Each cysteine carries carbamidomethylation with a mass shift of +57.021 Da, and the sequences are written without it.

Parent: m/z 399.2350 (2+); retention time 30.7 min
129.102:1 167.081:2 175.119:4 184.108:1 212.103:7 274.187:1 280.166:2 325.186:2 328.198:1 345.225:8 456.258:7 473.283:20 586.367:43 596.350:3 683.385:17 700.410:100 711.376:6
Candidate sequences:
  PNLNAIR (high, 98%)
Mods: none
Calculated monoisotopic mass: 796.4555 Da
Mass error: -0.1 ppm
Bonds covered: 4 of 6
Neutral mass: 796.455 Da
Stretches of unproven order: N4-I6
Fragment assignments:
175.12	y1
473.28	y4
586.37	y5
700.41	y6
212.10	b2
325.19	b3
456.26	y4-17
683.39	y6-17
184.11	a2

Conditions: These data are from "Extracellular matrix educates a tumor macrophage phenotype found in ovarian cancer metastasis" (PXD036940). Taxonomy: Homo sapiens. Sample details: clinical group: ovarian cancer metastasis; extract: ECM enrichment, urea solubilization, trypsin digest. Digest: trypsin. What were the spectra measured on? Q Exactive.